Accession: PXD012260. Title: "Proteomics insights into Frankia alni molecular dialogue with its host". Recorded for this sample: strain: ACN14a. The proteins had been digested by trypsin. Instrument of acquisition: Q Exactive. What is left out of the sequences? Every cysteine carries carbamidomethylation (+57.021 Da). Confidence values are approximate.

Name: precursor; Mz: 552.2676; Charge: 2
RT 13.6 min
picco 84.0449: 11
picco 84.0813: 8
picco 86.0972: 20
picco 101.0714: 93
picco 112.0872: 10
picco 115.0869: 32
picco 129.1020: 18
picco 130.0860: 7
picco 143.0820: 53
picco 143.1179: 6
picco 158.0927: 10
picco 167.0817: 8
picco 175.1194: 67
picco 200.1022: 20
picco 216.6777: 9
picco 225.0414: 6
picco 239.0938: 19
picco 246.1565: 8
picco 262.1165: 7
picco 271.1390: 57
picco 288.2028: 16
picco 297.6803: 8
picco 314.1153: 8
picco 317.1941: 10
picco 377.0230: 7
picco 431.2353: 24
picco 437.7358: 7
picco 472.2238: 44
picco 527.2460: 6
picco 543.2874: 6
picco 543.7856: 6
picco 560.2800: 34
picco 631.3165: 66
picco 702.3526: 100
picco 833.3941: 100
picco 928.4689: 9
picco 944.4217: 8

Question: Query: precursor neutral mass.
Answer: Evaluating 2 × (m/z − 1.00728) gives 1102.521 Da.

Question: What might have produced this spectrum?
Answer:
- AAQMAAENAAR (99%)

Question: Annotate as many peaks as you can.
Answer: 84.04 imm E-H2O, 101.07 imm Q, 112.09 imm R-NH3, 115.09 a2, 143.08 b2, 158.09 y1-NH3, 175.12 y1, 200.10 internal-AQ, 246.16 y2, 271.14 b3, 317.19 y3, 431.24 y4, 472.22 y9-H2O^2, 560.28 y5, 631.32 y6, 702.35 y7, 833.39 y8, 944.42 y9-NH3

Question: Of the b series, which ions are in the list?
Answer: b2 and b3.